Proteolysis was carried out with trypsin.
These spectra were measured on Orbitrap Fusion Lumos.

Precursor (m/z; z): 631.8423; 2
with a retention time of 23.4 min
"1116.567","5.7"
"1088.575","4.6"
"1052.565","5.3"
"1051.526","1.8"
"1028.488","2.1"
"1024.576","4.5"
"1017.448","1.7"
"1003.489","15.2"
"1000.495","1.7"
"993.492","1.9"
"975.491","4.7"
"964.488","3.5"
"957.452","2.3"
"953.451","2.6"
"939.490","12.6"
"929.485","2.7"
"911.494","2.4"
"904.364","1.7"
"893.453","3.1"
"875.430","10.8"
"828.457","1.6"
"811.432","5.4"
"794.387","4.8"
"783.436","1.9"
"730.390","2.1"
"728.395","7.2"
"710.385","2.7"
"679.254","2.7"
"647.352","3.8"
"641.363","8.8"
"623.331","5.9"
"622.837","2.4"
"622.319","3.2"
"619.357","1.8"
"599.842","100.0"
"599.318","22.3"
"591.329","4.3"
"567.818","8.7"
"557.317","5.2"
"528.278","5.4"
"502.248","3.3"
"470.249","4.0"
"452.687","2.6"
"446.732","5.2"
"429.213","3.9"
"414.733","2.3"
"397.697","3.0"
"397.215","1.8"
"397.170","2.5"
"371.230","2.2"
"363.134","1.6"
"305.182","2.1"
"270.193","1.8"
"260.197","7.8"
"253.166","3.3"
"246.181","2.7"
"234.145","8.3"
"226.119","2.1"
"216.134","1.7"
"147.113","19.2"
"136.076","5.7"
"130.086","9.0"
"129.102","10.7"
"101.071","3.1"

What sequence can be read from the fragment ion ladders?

Taking the precursor at m/z 631.8423 with its charge of 2+, we get a neutral mass of 1261.670 Da.

Series: y; read from: C-terminus; start: water plus a proton (19.018):
y1 147.113: +128.095 = K
y2 260.197: +113.084 = L/I
y? 622.319: +362.122 = a stretch that the mass alone does not identify
y? 993.492: +371.173 = a stretch that the mass alone does not identify
Step from the last y ion to MH+: 269.19 = a gap (could be L/I + R, in either order)

Series: b; read from: N-terminus; start: a proton (1.007):
b2 270.193: +269.186 = a gap (could be L/I + R, in either order)
b4 528.278: +258.085 = possibly E + E
b5 641.363: +113.085 = L/I
b6 728.395: +87.032 = S
b7 875.430: +147.035 = M(+15.99)
b8 1003.489: +128.059 = Q
b9 1116.567: +113.078 = L/I
Last b -> MH+ - H2O (whole peptide): 128.10 = K

That gives [gap 269.186][gap 258.085]LSM(ox)QLK; these steps do not settle the rest. L = Leu or Ile.

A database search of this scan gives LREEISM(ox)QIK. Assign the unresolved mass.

269.186 Da is LR, whose residues add up to 269.185.
258.085 Da is EE, whose residues add up to 258.085.
Total: 1261.670 Da calculated, 1261.670 Da from the precursor.

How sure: confident, 99%
Fragment ions: imm(Q) 101.071; y1-H2O 129.102; y1-NH3 130.086; y1 147.113; b2-NH3 253.166; y2 260.197; b2 270.193; internal-SM(ox)Q 363.134; y3-NH3 371.230; b7-H2O²⁺ 429.213; b8²⁺ 502.248; b4 528.278; prec-CH4SO²⁺ 599.842; y5 622.319; prec-H2O²⁺ 622.837; prec-NH3²⁺ 623.331; b5 641.363; b6-H2O 710.385; b6 728.395; b7-CH4SO 811.432; b7 875.430; b8-CH4SO 939.490; y8-H2O 975.491; y8 993.492; b8 1003.489; a9 1088.575; b9 1116.567
Probable co-eluting peptide: RVEVYM(ox)YASK (2+, m/z 631.32): y2 234.145; y3 305.182; b5 647.352; b6 794.387; b7 957.452; b8 1028.488